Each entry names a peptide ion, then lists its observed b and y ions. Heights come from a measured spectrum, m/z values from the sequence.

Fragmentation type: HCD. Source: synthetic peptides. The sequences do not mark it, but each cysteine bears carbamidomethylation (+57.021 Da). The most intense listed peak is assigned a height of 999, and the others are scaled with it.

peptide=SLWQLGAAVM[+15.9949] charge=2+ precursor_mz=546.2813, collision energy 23
166.053 [999] [y1]; 201.123 [110] [b2]; 265.122 [280] [y2]; 336.159 [210] [y3]; 387.203 [90] [b3];
407.196 [60] [y4]; 464.217 [330] [y5]; 515.261 [140] [b4]; 577.301 [220] [y6]; 628.345 [180] [b5];
685.367 [30] [b6]; 705.360 [120] [y7]; 756.404 [140] [b7]; 827.441 [210] [b8]; 891.439 [80] [y8];
926.509 [320] [b9]

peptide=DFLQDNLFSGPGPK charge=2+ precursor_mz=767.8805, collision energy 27
244.166 [30] [y2]; 263.103 [689] [b2]; 301.187 [20] [y3]; 376.187 [190] [b3]; 398.240 [140] [y4];
455.261 [250] [y5]; 504.245 [90] [b4]; 542.293 [410] [y6]; 580.291 [160] [y11 2+]; 619.272 [90] [b5];
636.833 [280] [y12 2+]; 689.362 [649] [y7]; 710.367 [40] [y13 2+]; 733.315 [20] [b6]; 802.446 [220] [y8];
846.399 [70] [b7]; 916.489 [350] [y9]; 993.468 [40] [b8]; 1031.516 [999] [y10]; 1159.574 [669] [y11];
1272.658 [130] [y12]

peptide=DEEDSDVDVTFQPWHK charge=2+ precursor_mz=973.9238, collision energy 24
147.113 [70] [y1]; 245.077 [250] [b2]; 284.172 [230] [y2]; 374.119 [80] [b3]; 489.146 [90] [b4];
567.304 [999] [y4]; 576.178 [80] [b5]; 691.205 [390] [b6]; 695.362 [70] [y5]; 729.854 [220] [y12 2+];
787.368 [60] [y13 2+]; 790.274 [320] [b7]; 842.431 [250] [y6]; 851.889 [160] [y14 2+]; 905.301 [300] [b8];
916.410 [160] [y15 2+]; 943.478 [769] [y7]; 1004.369 [380] [b9]; 1042.547 [380] [y8]; 1105.417 [70] [b10];
1157.574 [649] [y9]; 1256.642 [200] [y10]; 1371.669 [90] [y11]; 1380.544 [70] [b12]; 1458.701 [70] [y12]